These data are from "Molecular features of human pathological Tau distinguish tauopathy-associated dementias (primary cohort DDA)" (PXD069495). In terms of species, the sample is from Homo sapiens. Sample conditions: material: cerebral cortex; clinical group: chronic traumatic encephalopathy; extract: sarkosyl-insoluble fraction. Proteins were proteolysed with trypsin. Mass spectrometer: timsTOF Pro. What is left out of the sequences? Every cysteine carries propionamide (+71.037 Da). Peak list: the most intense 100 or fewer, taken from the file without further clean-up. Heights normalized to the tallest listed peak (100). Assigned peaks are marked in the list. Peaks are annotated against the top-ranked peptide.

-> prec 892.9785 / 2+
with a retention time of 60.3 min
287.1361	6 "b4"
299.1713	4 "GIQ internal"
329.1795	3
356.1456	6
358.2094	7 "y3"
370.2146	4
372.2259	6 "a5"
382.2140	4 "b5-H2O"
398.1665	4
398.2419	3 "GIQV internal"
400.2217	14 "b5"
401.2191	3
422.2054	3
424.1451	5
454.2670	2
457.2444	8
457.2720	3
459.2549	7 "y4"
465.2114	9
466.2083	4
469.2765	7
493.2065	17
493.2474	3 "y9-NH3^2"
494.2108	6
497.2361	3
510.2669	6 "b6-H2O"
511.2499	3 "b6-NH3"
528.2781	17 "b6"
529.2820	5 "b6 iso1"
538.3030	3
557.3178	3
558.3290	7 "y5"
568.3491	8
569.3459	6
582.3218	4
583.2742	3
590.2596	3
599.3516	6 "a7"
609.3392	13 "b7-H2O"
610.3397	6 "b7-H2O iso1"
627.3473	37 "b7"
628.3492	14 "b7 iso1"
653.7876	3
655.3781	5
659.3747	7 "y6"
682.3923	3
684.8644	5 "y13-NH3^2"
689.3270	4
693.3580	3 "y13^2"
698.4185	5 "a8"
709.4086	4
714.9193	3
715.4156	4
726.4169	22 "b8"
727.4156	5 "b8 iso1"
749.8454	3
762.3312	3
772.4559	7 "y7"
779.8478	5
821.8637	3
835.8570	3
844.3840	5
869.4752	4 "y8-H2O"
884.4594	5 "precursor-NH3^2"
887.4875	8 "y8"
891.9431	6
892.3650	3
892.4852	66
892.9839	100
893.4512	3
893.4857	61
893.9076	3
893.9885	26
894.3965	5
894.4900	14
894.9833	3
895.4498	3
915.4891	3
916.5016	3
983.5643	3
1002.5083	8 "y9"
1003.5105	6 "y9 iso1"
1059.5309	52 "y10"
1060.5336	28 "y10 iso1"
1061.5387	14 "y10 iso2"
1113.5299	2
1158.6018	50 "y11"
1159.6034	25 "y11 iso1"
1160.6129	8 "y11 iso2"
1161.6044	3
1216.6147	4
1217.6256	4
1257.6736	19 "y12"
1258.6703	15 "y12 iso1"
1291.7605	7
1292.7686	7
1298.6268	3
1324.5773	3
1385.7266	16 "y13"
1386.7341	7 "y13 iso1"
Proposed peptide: ASAGIQVVGDDLTVTNPK
Est. probability: 99%
Modified residues: none
Monoisotopic mass: 1783.9316 Da
Mass error: +6.1 ppm
Intensity explained: 49%
Cleavages seen: 12 of 17
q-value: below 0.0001
Protein: Alpha-enolase (ENO1, P06733)
Taxon: Homo sapiens
Measured neutral mass: 1783.942 Da
Order not fixed by the main ion series: A1-G4, N16-K18